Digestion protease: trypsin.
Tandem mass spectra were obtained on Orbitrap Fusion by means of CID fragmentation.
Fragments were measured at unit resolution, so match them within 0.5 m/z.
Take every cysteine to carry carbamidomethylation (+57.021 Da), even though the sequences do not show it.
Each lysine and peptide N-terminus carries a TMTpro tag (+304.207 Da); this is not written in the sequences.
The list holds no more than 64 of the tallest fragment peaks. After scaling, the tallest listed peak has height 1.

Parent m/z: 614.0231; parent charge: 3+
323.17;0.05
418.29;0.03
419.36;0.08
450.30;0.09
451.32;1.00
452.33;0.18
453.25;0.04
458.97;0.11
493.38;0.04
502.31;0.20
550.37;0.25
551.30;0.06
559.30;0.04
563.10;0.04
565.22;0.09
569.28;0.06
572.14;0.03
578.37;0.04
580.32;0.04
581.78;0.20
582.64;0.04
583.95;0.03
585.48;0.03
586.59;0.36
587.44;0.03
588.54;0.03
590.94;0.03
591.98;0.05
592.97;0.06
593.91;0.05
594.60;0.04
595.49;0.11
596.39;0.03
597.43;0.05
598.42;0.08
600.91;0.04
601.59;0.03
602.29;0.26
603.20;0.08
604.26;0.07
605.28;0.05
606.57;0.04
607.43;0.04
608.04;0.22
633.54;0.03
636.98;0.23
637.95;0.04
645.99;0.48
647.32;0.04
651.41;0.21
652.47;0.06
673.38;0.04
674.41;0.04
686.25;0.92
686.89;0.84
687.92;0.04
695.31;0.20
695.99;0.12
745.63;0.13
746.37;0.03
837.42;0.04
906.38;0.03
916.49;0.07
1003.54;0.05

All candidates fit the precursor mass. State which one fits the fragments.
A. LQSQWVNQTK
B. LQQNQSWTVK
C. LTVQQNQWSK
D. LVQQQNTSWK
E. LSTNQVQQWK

Selected: B, LQQNQSWTVK.

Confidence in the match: secure
Peak identities: 451.32 is y(1), 550.37 is y(2), 651.41 is y(3), 837.42 is y(4), 583.95 is y(7)²⁺, 418.29 is b(1), 916.49 is b(5), 458.97 is b(5)²⁺, 1003.54 is b(6), 502.31 is b(6)²⁺, 595.49 is b(7)²⁺, 645.99 is b(8)²⁺, 695.31 is b(9)²⁺, 586.59 is b(7)-H2O²⁺, 636.98 is b(8)-H2O²⁺, 686.25 is b(9)-H2O²⁺, 608.04 is prec-H2O³⁺, 452.33 is y(1) iso1, 551.30 is y(2) iso1, 652.47 is y(3) iso1